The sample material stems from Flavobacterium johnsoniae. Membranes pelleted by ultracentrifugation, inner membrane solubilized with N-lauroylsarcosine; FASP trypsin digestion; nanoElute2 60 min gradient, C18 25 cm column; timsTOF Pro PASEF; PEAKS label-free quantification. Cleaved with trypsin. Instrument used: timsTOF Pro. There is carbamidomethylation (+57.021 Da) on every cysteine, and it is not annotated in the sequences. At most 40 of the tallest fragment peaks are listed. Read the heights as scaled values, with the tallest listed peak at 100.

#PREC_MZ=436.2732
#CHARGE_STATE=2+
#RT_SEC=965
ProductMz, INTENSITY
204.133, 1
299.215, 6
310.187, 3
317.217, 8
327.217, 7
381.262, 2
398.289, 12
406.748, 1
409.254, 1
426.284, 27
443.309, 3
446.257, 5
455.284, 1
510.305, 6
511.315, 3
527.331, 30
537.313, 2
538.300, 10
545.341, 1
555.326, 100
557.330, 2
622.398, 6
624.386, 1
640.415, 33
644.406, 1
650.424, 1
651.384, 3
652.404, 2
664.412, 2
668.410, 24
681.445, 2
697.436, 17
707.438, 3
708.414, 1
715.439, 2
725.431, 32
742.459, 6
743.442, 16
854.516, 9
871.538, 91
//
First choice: RAVVELGK (confident, 99%)
Formula: C38H70N12O11 | Mass error: +3.6 ppm | Intensity explained: 86% | Backbone bonds with an ion: 7 of 7 | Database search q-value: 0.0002 | Residues whose order the peaks leave open: none
Assignments:
* 204.133 = y2
* 299.215 = a3
* 310.187 = b3-NH3
* 317.217 = y3
* 327.217 = b3
* 398.289 = a4
* 409.254 = b4-NH3
* 426.284 = b4
* 446.257 = y4
* 527.331 = a5
* 537.313 = b5-H2O
* 538.300 = b5-NH3
* 555.326 = b5
* 640.415 = a6
* 644.406 = y6
* 651.384 = b6-NH3
* 668.410 = b6
* 697.436 = y7-H2O
* 708.414 = b7-NH3
* 715.439 = y7
* 725.431 = b7
* 871.538 = p